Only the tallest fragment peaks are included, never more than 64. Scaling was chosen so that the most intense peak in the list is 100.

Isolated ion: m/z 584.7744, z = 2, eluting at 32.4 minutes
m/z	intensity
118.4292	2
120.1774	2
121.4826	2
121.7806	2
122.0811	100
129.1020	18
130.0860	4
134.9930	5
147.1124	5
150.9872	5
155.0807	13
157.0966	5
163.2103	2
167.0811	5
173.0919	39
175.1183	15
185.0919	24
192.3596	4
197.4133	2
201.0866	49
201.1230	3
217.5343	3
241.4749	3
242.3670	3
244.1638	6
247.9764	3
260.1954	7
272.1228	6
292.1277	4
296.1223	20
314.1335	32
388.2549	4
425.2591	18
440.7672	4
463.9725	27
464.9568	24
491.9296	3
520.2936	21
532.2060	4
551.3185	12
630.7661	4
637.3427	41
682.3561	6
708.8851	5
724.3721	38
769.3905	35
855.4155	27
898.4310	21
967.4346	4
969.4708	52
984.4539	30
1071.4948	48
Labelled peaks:
* 1071.4948 = y9
* 637.3427 = y5
* 724.3721 = y6
* 314.1335 = b3
* 984.4539 = y8
* 855.4155 = y7
* 185.0919 = b2
* 296.1223 = b3-H2O
* 425.2591 = y3
* 175.1183 = y1
* 157.0966 = a2
* 167.0811 = b2-H2O
* 967.4346 = y8-NH3
* 532.2060 = b5
Ranking:
1) PSEMSPDLHR (confidence 0.99)
Modifications: none
Formula: C48H77N15O17S
Error: -0.0 ppm
Backbone bonds with an ion: 7 of 9
Organism: Homo sapiens
Precursor neutral mass: 1167.534 Da

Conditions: Organism: Homo sapiens. The fragments were produced by HCD.